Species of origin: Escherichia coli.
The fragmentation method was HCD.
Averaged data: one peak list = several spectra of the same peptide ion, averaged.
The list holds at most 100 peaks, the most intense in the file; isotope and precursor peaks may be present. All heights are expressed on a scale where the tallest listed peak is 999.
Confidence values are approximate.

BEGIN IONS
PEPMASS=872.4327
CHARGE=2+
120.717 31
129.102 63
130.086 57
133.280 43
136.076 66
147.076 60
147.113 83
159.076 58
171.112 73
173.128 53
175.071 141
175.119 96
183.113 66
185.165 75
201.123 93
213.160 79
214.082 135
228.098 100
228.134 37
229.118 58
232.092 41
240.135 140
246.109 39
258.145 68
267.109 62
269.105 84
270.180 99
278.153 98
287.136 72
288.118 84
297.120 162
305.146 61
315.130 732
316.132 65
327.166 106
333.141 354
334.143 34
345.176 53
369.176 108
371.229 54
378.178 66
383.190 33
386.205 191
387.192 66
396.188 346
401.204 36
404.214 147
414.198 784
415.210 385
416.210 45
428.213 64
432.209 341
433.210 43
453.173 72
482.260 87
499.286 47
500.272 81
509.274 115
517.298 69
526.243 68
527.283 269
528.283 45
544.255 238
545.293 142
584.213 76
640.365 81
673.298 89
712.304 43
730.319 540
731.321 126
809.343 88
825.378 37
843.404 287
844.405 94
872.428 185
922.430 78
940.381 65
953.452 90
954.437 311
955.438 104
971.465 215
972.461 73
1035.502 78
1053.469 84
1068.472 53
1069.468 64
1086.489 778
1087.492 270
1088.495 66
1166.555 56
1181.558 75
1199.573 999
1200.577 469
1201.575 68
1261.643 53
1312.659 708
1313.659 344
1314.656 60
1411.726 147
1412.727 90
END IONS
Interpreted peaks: y1 at 147.113, y2 at 278.153, y3 at 415.210, y4 at 544.255, y5 at 673.298, y6 at 730.319, y7 at 843.404, y8 at 971.465, y9 at 1086.489, y10 at 1199.573, y11 at 1312.659, y12 at 1411.726, b2 at 175.071, b3 at 232.092, b4 at 333.141, b5 at 432.209, b6 at 545.293, y1-H2O at 129.102, y1-NH3 at 130.086, y4-H2O at 526.243, y6-H2O at 712.304, y8-H2O at 953.452, y8-NH3 at 954.437, y9-H2O at 1068.472, y9-NH3 at 1069.468, y10-H2O at 1181.558, b3-H2O at 214.082, b4-H2O at 315.130, b5-H2O at 414.198, b6-H2O at 527.283, b7-H2O at 640.365, a2 at 147.076, a4 at 305.146, a5 at 404.214, a6 at 517.298, precursor 2+ at 872.428, internal GT at 159.076, internal LG at 171.112, internal TV-CO at 173.128, internal TV-H2O at 183.113, internal VI-CO at 185.165, internal TV at 201.123, internal VI at 213.160, internal SGT-H2O at 228.098, internal LD at 229.118, internal GTV-H2O at 240.135, internal SGT at 246.109, internal GTV at 258.145, internal EH at 267.109, internal HM at 269.105, internal SGTV at 345.176, internal GTVI at 371.229, internal QLGE at 428.213, internal GEEH at 453.173, b4-H2O 13C at 316.132, b4 13C at 334.143, y3 13C at 416.210, b5 13C at 433.210, b6-H2O 13C at 528.283, y6 13C at 731.321, y7 13C at 844.405, y8-NH3 13C at 955.438, y8 13C at 972.461, y9 13C at 1087.492, y9 13C2 at 1088.495, y10 13C at 1200.577, y10 13C2 at 1201.575, y11 13C at 1313.659, y11 13C2 at 1314.656, y12 13C at 1412.727
Top hit: SSGTVILDQLGEEHMK
Certainty: 99%
PTMs: none
Calculated monoisotopic mass: 1742.8509 Da
Bond coverage: 14 of 15
Source protein: Phosphopentomutase (deoB, P0A6K6)
Species: Escherichia coli